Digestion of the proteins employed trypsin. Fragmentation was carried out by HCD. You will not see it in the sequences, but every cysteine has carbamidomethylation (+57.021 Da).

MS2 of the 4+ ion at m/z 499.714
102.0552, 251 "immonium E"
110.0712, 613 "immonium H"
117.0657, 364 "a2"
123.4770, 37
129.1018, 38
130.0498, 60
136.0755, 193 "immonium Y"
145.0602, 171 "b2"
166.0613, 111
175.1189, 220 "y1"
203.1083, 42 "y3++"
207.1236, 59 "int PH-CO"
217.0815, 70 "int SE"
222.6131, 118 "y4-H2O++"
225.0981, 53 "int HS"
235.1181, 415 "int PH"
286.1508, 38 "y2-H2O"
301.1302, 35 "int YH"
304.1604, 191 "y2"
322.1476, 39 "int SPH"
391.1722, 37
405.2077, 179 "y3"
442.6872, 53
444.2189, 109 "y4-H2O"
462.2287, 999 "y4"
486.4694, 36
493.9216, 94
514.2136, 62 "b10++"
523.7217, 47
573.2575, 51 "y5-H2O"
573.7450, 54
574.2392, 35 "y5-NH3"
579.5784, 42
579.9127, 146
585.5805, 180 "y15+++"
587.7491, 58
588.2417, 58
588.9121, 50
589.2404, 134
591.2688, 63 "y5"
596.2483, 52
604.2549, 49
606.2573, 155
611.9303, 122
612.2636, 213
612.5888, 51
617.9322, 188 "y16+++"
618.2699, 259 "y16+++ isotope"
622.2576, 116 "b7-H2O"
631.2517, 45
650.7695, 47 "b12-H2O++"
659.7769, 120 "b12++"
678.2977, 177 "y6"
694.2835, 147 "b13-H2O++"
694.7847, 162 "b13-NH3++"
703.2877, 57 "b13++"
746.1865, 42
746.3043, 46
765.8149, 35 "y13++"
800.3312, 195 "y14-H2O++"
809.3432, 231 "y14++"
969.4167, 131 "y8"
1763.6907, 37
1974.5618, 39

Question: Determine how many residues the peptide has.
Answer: 18 residues long.

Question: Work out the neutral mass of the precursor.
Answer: Taking the proton mass 1.00728 off the m/z and then multiplying by 4 gives 1994.827 Da.

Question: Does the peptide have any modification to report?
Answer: No, there is none to report.

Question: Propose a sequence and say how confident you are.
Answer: GSPHSSSSYHYQSEGTER
Certainty: 99%
Other possibilities: nothing close

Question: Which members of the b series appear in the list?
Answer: b2, b10, b12 and b13.

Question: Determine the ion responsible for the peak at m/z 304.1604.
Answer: Assignment for m/z 304.1604: y2, i.e. the last 2 residues (ER), charge 1+.